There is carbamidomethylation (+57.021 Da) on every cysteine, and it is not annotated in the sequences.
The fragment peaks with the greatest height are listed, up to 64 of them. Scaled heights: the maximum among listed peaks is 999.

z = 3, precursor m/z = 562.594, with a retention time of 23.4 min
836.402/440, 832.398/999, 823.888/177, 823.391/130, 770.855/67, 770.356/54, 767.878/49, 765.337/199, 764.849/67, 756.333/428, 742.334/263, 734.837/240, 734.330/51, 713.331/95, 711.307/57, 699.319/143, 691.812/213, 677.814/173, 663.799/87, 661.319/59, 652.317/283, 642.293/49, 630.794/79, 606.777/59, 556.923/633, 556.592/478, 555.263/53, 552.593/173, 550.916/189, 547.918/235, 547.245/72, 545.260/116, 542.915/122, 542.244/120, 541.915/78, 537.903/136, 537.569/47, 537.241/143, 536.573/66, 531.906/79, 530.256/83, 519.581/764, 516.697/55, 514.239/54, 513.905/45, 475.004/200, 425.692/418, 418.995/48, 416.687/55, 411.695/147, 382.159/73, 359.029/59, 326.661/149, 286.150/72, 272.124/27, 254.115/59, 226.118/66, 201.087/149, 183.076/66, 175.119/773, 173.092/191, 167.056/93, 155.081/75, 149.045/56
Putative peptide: EAAANTNRPSPGGHER + a sodium ion in place of a proton (+21.982 Da) (site open) 0.40 or something unlisted 0.60
Interpreted peaks: y1 at 175.119, y5 at 555.263, y6 at 652.317, y6++ at 326.661, y8 at 836.402, y12++ at 661.319, y15++ at 767.878, b8++ at 425.692, b14++ at 691.812, b15++ at 756.333, y2-H2O at 286.150, y10-NH3++ at 545.260, b8-H2O++ at 416.687, parent-H2O+++ at 556.592, parent-NH3+++ at 556.923

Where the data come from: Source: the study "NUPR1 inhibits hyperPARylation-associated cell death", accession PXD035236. The biological material was derived from Homo sapiens. Experimental condition: strain: MiaPaCa-2; material: cell lysate immunoprecipitate; genotype: GFP-NUPR1 overexpression; treatment: control (complete DMEM); time: 24 h; extract: anti-GFP immunoprecipitation (GFP-Trap). Proteolysis: trypsin. The mass spectrometer used was Q Exactive Plus, with HCD as the fragmentation method.